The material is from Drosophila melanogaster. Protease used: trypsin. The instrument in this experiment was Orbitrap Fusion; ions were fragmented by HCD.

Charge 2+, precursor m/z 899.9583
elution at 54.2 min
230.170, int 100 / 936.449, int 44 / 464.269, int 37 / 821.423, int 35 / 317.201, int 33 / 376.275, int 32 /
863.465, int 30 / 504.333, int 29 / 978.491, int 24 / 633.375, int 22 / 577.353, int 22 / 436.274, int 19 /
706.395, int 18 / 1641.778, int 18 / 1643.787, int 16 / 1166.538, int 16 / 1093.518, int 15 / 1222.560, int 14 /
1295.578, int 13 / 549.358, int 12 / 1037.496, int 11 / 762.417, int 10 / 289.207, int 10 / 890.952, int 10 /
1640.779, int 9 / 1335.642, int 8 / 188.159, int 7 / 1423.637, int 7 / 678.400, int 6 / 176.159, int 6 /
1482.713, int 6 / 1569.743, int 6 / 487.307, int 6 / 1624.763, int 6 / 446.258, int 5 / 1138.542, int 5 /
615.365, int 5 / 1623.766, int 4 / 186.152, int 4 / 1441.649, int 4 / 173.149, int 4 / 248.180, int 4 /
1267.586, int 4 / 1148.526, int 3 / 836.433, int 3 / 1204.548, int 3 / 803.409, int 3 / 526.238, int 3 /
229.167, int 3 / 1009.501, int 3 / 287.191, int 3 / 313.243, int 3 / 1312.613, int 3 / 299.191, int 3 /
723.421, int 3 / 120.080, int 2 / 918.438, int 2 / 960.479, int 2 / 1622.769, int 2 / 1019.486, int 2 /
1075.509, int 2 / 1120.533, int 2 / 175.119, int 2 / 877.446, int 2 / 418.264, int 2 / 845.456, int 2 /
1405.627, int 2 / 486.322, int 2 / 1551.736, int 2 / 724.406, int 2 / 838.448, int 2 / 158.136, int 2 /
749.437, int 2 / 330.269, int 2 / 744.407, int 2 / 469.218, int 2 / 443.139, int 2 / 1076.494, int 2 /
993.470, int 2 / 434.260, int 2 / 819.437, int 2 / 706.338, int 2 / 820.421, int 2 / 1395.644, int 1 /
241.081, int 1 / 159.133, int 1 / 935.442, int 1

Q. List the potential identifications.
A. {"(+229.16)-SFLEDDTEEQK(+229.16)": 0.99}

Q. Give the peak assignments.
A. Imm-F (120.080), whole tag (230.170), a_1 (289.207), b_1 (317.201), y_1 (376.275), a_2 (436.274), b_2-H2O (446.258), b_2 (464.269), y_2-H2O (486.322), y_2-NH3 (487.307), y_2 (504.333), a_3 (549.358), b_3 (577.353), y_3-H2O (615.365), y_3 (633.375), a_4 (678.400), b_4 (706.395), y_4-H2O (744.407), y_4 (762.417), b_5-H2O (803.409), b_5 (821.423), y_5-H2O (845.456), y_5 (863.465), precursor-H2O++ (890.952), b_6-H2O (918.438), b_6 (936.449), y_6-H2O (960.479), y_6 (978.491), a_7 (1009.501), b_7-H2O (1019.486), b_7 (1037.496), y_7-H2O (1075.509), y_7-NH3 (1076.494), y_7 (1093.518), a_8 (1138.542), b_8-H2O (1148.526), b_8 (1166.538), y_8-H2O (1204.548), y_8 (1222.560), a_9 (1267.586), b_9 (1295.578), y_9 (1335.642), a_10 (1395.644), b_10-H2O (1405.627), b_10 (1423.637), y_10 (1482.713)

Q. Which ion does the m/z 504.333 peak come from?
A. The ion at m/z 504.333 is y_2, corresponding to the last 2 residues (QK), charge 1+.

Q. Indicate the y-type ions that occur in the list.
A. y1, y2, y3, y4, y5, y6, y7, y8, y9 and y10.